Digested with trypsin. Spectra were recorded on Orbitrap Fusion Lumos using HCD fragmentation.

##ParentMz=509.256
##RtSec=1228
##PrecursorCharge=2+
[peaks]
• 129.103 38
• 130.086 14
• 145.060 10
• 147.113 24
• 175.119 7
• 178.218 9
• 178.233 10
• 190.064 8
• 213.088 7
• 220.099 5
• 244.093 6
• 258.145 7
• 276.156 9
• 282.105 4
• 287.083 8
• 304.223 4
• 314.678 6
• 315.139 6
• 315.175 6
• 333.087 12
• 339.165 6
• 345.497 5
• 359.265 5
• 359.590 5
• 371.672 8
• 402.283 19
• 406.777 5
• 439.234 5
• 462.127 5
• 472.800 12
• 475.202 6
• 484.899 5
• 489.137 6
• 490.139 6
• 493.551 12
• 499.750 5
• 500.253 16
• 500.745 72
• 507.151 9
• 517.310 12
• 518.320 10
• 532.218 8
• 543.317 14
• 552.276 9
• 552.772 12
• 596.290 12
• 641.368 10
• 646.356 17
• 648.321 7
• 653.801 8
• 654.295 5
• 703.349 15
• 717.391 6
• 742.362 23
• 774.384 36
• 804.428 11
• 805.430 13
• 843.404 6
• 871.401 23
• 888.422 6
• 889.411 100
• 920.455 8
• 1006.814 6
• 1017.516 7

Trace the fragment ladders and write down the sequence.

The precursor's neutral mass is 1016.497 Da, given m/z 509.256 and charge 2+.

Series: y; read from: C-terminus; start: water plus a proton (19.018):
y1 147.113: +128.095 = K
y2 276.156: +129.043 = E
y 543.317: +267.161 = an unassigned stretch
y 703.349: +160.032 = C(+57.02)
y 774.384: +71.035 = A
y 889.411: +115.027 = D
Beyond the last y ion, up to the whole peptide (MH+): 128.09 = K

The b series is read from the N-terminus and starts from a proton (1.007):
b 475.202: +474.195 = an unassigned stretch
b 532.218: +57.016 = G
b 742.362: +210.144 = possibly L/I + P (order not shown)
b 871.401: +129.039 = E
From the last b ion to the whole peptide (MH+ - H2O): 128.09 = K

The steps fix KDAC[+57.0215]G<gap 210.144>EK, where a mass stands for residues that they leave open.

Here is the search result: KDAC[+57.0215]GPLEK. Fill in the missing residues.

Gap 210.144 -> PL (210.137)
The whole peptide comes to 1016.496 Da, against 1016.497 measured.

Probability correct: 99%
Explained peaks:
y1	147.113
y2	276.156
y5	543.317
y6	703.349
y7	774.384
y8	889.411
b4	475.202
b5	532.218
b6^2	315.139
b7	742.362
b8	871.401
y1-18	129.103
y1-17	130.086
y2-18	258.145
a8	843.404
precursor-18^2	500.253
precursor-17^2	500.745